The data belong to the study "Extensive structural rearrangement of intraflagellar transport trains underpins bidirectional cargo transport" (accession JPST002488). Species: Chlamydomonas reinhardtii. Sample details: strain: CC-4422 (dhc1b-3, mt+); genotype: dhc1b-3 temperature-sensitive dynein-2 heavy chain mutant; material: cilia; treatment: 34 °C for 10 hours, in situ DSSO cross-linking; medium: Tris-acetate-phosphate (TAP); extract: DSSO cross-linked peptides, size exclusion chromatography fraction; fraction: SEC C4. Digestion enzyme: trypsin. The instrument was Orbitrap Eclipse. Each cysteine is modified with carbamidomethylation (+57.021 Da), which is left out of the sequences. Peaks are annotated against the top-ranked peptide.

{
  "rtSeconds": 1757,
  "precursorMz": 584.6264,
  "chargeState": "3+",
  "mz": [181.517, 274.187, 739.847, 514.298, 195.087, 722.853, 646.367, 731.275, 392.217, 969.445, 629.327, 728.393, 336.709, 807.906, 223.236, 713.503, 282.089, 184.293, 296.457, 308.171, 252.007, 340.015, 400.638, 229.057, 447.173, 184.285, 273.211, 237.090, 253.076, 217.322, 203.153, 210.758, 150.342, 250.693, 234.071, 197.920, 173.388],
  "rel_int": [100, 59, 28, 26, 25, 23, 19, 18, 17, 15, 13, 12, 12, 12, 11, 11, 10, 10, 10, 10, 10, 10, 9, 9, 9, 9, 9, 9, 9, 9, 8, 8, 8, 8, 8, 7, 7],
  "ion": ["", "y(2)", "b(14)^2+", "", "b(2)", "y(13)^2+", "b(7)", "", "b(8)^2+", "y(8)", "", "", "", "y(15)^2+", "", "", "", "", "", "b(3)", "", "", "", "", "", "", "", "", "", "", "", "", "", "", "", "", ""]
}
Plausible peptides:
#1 HGLPVAAHFCSVSDVR [good, 90%]
Modified residues: only the fixed ones | Formula: C76H118N24O22S | Theoretical neutral mass: 1750.8573 Da | Error: +0.0 ppm | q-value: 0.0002 | Protein match: Nephrocystin 3-like N-terminal domain-containing protein (CHLRE_13g563700v5, A0A2K3CZ61) | Protein positions: 482-497 | Measured neutral mass: 1750.857 Da